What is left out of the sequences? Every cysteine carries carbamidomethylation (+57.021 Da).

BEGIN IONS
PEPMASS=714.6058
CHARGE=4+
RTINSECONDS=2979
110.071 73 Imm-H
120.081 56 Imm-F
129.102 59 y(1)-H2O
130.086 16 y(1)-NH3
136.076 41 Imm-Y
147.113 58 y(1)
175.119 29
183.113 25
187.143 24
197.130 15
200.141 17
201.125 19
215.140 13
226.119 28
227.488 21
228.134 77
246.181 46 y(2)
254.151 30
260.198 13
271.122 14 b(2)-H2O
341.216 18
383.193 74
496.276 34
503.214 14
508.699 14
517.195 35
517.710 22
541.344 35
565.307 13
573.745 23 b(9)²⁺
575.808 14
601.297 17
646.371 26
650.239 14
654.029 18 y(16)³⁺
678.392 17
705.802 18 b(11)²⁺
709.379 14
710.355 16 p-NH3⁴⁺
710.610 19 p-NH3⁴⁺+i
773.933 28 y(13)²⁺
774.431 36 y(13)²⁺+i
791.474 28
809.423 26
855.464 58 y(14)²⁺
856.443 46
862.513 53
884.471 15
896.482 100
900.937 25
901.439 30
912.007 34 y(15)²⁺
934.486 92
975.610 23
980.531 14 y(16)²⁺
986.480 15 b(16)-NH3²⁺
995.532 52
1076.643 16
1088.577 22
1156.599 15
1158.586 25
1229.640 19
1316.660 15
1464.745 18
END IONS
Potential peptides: {"CKDDEFTHLYTLIVRPNNTYEVK": 0.90}
Molecular formula: C127H195N33O40S; Theoretical neutral mass: 2854.3960 Da; Mass error: -0.7 ppm; Share of listed intensity explained: 33%; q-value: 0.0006; Organism: Bos taurus; Observed mass: 2854.394 Da

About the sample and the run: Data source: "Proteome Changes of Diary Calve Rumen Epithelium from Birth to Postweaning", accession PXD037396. Origin (species): Bos taurus. Sample conditions: strain: Holstein; material: rumen epithelium. The peptides come from proteins digested with trypsin. Spectra were acquired by HCD fragmentation; the instrument was Q Exactive HF.